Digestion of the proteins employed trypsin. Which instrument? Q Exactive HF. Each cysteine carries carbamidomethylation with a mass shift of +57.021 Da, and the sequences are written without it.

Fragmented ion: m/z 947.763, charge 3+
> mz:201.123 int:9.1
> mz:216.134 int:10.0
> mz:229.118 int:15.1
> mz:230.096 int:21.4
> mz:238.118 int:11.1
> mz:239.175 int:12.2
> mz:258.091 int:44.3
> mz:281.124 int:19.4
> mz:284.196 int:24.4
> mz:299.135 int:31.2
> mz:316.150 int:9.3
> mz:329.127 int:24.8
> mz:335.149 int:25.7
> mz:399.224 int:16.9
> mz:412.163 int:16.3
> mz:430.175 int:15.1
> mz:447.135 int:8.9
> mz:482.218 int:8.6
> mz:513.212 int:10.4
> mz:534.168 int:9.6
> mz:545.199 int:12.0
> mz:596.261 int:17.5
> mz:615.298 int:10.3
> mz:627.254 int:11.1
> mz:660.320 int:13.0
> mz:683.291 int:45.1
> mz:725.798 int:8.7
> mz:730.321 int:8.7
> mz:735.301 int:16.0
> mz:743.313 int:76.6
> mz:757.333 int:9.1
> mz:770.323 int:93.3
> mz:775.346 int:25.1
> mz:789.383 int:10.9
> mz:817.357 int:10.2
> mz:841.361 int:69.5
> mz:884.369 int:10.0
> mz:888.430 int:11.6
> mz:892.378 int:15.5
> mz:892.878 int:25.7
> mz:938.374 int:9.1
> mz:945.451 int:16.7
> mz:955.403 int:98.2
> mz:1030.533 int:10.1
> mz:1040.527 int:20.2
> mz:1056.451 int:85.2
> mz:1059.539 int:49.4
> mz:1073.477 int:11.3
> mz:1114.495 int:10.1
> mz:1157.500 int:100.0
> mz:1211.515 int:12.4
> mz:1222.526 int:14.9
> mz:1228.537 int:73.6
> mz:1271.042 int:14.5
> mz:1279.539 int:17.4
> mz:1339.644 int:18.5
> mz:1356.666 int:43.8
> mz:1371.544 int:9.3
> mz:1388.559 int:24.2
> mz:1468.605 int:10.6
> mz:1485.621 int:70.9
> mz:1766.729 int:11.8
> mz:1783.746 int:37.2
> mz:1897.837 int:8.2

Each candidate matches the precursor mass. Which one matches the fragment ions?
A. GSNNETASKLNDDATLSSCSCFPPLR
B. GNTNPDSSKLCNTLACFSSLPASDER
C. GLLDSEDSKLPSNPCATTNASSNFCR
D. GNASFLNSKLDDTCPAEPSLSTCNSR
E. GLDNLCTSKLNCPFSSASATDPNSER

GLLDSEDSKLPSNPCATTNASSNFCR, option C.

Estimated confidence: 0.99
What each peak is: 201.12 int LD-CO | 216.13 int SK | 229.12 int LD | 230.10 int PC-CO | 258.09 int PC | 281.12 int PSN-H2O | 284.20 b3 | 299.14 int PSN | 316.15 int LDS | 329.13 int PCA | 335.15 y2 | 399.22 b4 | 430.18 int PCAT | 447.14 int DSED | 482.22 y3 | 596.26 y4 | 615.30 b6 | 627.25 int PSNPCA | 683.29 y5 | 730.32 b7 | 743.31 y13²⁺ | 770.32 y6 | 817.36 b8 | 841.36 y7 | 892.38 y16²⁺ | 892.88 y16²⁺ iso1 | 938.37 y8-NH3 | 945.45 b9 | 955.40 y8 | 1040.53 b10-H2O | 1056.45 y9 | 1157.50 y10 | 1211.52 y11-NH3 | 1228.54 y11 | 1271.04 y23-NH3²⁺ | 1279.54 y23²⁺ | 1339.64 b13-NH3 | 1356.67 b13 | 1371.54 y12-NH3 | 1388.56 y12 | 1468.61 y13-NH3 | 1485.62 y13 | 1766.73 y16-NH3 | 1783.75 y16